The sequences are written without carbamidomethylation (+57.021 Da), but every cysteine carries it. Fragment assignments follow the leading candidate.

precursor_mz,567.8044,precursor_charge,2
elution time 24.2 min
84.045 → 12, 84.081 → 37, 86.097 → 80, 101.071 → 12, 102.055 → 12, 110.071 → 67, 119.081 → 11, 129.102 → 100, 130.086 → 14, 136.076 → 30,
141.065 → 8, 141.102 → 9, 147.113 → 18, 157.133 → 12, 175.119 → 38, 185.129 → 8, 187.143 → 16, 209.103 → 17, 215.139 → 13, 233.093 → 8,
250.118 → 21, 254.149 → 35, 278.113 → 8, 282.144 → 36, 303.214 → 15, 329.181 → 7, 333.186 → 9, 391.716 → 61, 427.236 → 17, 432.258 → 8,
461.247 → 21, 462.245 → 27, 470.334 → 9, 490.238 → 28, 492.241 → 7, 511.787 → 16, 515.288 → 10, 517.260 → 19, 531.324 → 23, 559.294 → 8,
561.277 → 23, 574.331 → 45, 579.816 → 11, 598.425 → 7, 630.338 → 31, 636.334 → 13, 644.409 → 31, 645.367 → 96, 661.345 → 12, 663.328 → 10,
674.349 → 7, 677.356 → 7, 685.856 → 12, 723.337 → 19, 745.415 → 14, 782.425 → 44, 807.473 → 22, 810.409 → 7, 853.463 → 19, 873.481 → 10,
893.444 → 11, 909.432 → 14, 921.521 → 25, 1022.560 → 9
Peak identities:
84.045: imm Q-17
86.097: imm L/I
101.071: imm Q
110.071: imm H
141.065: a2
157.133: int(AL-28)
175.119: y1
185.129: int(AL)
209.103: int(AH)
254.149: a3
282.144: b3
329.181: int(LQS)
333.186: y3
391.716: y7^2
427.236: y8^2
461.247: y4
462.245: a5
490.238: b5
559.294: p-17^2
561.277: b6
574.331: y5
645.367: y6
782.425: y7
853.463: y8
Best match: N(-17.03)ALAHALQSAR (medium, 70%)
Observed mass: 1133.594 Da

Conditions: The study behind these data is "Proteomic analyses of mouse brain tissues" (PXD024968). The sample was sourced from Mus musculus. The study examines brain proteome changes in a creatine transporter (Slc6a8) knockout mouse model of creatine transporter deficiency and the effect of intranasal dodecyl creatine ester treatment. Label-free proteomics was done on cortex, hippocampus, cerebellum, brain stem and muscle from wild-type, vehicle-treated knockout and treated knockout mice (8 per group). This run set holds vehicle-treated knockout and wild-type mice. Proteolytic enzyme: trypsin. Acquisition: HCD on Q Exactive HF.